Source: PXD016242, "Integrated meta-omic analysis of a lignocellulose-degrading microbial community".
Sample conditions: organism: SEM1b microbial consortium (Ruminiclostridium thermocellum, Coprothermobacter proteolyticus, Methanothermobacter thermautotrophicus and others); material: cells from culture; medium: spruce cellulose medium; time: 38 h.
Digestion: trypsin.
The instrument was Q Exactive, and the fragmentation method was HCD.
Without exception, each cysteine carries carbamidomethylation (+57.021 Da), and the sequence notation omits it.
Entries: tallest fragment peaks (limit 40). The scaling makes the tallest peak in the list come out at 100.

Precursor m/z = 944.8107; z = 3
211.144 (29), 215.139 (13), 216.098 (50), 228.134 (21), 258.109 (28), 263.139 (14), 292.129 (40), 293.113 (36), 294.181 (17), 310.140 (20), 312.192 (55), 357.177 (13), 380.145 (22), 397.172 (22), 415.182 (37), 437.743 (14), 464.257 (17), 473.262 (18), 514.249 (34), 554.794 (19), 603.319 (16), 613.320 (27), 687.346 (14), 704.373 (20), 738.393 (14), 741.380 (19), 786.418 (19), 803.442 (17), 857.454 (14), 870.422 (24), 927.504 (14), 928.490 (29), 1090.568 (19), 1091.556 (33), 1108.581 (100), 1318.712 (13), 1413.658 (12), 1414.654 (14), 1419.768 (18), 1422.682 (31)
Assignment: QIEPHVVAAYPITPSTEVVQEFSQY - 90%
Modified residues: none | Chemical formula: C130H194N30O41 | Theoretical neutral mass: 2831.4018 Da | Cleavages seen: 10 of 24 | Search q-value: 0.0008 | Protein: Pyruvate synthase subunit PorA (Pyruvate oxidoreductasealpha chain) (POR) (Pyruvic-ferredoxin oxidoreductase subunit alpha) (COPRO5265_1197, B5Y9Q8) | Protein positions: 17-41 | Protein's organism: Coprothermobacter proteolyticus
Labelled peaks:
y2: 310.14
y3: 397.17
y12: 1413.66
b6: 704.37
b7: 803.44
b8++: 437.74
b9++: 473.26
b10: 1108.58
b10++: 554.79
b11++: 603.32
b12: 1318.71
b13: 1419.77
y2-H2O: 292.13
y2-NH3: 293.11
y3-NH3: 380.15
b6-NH3: 687.35
b7-NH3: 786.42
b8-NH3: 857.45
b9-H2O: 927.50
b9-NH3: 928.49
b9-H2O++: 464.26
b10-H2O: 1090.57
b10-NH3: 1091.56
internal-PI: 211.14
internal-IT: 215.14
internal-SQ: 216.10
internal-VQ: 228.13
internal-QE: 258.11
internal-PIT-H2O: 294.18
internal-PIT: 312.19
internal-VQE: 357.18
internal-PSTE: 415.18
internal-PSTEV: 514.25
internal-PSTEVV: 613.32
y12 13C: 1414.65